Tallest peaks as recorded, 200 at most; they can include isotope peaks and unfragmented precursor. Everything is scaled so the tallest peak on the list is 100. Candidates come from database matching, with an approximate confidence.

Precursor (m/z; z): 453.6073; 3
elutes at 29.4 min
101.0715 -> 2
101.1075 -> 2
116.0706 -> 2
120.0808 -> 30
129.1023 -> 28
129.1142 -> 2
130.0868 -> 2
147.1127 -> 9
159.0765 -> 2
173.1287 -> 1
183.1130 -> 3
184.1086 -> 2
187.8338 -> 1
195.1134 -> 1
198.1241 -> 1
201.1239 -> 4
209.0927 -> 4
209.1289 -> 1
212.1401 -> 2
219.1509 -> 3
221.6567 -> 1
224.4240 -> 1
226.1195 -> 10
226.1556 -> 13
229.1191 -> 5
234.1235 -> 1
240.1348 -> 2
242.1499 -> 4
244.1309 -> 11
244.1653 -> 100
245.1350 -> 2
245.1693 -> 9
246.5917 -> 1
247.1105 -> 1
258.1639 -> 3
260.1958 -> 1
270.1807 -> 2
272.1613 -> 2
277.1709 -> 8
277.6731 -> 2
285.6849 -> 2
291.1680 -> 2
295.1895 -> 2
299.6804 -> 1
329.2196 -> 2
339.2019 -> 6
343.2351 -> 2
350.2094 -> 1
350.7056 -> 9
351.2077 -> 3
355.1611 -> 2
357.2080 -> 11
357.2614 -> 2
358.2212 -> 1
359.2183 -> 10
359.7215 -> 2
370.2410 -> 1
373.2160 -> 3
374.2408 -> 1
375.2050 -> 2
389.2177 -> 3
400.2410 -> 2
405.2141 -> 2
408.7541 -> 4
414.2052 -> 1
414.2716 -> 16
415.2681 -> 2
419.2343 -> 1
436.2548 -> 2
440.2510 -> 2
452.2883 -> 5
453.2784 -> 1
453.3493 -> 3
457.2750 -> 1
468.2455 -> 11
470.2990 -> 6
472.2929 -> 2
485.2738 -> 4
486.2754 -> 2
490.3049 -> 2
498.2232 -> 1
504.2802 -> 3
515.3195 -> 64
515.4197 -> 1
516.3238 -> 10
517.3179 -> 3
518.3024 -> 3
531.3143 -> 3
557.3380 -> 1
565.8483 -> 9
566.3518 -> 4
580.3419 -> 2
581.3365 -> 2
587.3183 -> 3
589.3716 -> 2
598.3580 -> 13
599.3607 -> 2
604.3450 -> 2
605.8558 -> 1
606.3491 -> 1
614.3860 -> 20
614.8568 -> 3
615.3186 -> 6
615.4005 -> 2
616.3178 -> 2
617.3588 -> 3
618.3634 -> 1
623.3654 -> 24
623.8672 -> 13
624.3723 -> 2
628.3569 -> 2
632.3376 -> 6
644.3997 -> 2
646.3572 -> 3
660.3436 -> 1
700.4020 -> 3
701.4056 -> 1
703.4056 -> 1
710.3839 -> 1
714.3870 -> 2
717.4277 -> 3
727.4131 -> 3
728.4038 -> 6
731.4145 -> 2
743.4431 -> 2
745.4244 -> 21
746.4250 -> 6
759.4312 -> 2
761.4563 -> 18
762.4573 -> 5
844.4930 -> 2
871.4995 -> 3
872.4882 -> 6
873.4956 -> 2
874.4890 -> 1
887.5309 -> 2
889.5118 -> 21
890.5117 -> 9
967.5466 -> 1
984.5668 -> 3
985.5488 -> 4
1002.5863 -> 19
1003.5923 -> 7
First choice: LDKIQFVTGLPK
Estimated confidence: 99%
Other contenders: none
PTMs: none; Monoisotopic mass: 1357.7969 Da; Error: +2.3 ppm; Bond coverage: 10 of 11; Protein: Acetate--CoA ligase (Celly_1908, F0RCN4); Protein positions: 582-593; Taxon: Cellulophaga lytica
Fragment matches: 101.0715 = Q immonium, 101.1075 = K immonium, 120.0808 = F immonium, 129.1023 = y1-H2O, 130.0868 = y1-NH3, 147.1127 = y1, 159.0765 = internal TG, 201.1239 = a2, 226.1556 = y2-H2O, 229.1191 = b2, 242.1499 = internal IQ, 244.1309 = internal DK, 244.1653 = y2, 245.1350 = internal DK isotope, 245.1693 = y2 isotope, 258.1639 = y5^2, 272.1613 = internal TGL, 291.1680 = b5-NH3^2, 299.6804 = b5^2, 329.2196 = a3, 339.2019 = b3-H2O, 357.2080 = b3, 373.2160 = b6^2, 375.2050 = internal QFV, 389.2177 = internal IQF, 405.2141 = internal FVTG, 414.2716 = y4, 436.2548 = y8-H2O^2, 470.2990 = b4, 485.2738 = internal DKIQ, 486.2754 = internal DKIQ isotope, 515.3195 = y5, 516.3238 = y5 isotope, 557.3380 = y10-NH3^2, 565.8483 = y10^2, 566.3518 = y10^2 isotope, 580.3419 = b5-H2O, 581.3365 = b5-NH3, 598.3580 = b5, 599.3607 = b5 isotope, 614.3860 = y6, 614.8568 = y11-NH3^2, 623.3654 = y11^2, 623.8672 = y11^2 isotope, 624.3723 = y11^2 2nd isotope, 717.4277 = a6, 727.4131 = b6-H2O, 728.4038 = b6-NH3, 743.4431 = y7-H2O, 745.4244 = b6, 746.4250 = b6 isotope, 761.4563 = y7, 762.4573 = y7 isotope, 844.4930 = b7, 871.4995 = y8-H2O, 872.4882 = y8-NH3, 873.4956 = y8-NH3 isotope, 889.5118 = y8, 890.5117 = y8 isotope, 985.5488 = b9-NH3, 1002.5863 = y9, 1003.5923 = y9 isotope

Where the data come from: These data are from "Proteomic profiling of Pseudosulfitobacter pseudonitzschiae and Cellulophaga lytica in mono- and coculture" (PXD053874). The study covers Cellulophaga lytica and Pseudosulfitobacter pseudonitzschiae. The study examines how coculture on agar affects the proteomes of the marine bacteria Pseudosulfitobacter pseudonitzschiae SW and Cellulophaga lytica PlyA2, which interact through microbial hitchhiking. Monocultures of each strain and cocultures were grown on rich marine agar, with four biological replicate plates per condition, and analysed by label-free shotgun proteomics. The proteins were cleaved with trypsin. MS2 spectra: HCD, acquired on Orbitrap Exploris 480.